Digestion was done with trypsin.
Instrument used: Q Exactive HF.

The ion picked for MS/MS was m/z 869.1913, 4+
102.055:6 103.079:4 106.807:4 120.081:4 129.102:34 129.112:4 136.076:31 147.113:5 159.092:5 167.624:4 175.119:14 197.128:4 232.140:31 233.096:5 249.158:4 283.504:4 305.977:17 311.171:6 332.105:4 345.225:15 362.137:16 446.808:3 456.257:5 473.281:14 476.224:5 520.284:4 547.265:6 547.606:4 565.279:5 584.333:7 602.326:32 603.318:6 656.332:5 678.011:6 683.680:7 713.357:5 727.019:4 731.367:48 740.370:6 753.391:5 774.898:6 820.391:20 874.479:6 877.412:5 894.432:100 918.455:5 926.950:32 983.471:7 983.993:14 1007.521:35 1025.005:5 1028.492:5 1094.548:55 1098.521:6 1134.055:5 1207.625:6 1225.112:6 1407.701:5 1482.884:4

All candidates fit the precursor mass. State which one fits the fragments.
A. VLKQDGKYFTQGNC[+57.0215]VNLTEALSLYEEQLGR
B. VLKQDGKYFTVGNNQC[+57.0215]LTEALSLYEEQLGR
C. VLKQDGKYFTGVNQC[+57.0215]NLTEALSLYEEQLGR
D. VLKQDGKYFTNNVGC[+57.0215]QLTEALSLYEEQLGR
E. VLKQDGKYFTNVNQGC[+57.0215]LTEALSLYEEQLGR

Option A, VLKQDGKYFTQGNC[+57.0215]VNLTEALSLYEEQLGR. The b and y ions that match come to 18 for A, 15 for B, 15 for C, 16 for D and 16 for E.

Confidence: 99%
Peak annotations:
mz,ion
175.12,y(1)
232.14,y(2)
345.23,y(3)
473.28,y(4)
602.33,y(5)
731.37,y(6)
894.43,y(7)
1007.52,y(8)
1094.55,y(9)
1207.63,y(10)
1407.70,y(12)
584.33,b(5)
740.37,b(13)²⁺
820.39,b(14)²⁺
547.27,b(14)³⁺
926.95,b(16)²⁺
1098.52,b(19)²⁺
1134.06,b(20)²⁺
456.26,y(4)-NH3
713.36,y(6)-H2O
877.41,y(7)-NH3
918.46,b(16)-NH3²⁺
1025.01,b(18)-H2O²⁺
1225.11,b(22)-H2O²⁺
102.06,E immonium
120.08,F immonium
129.11,R immonium
136.08,Y immonium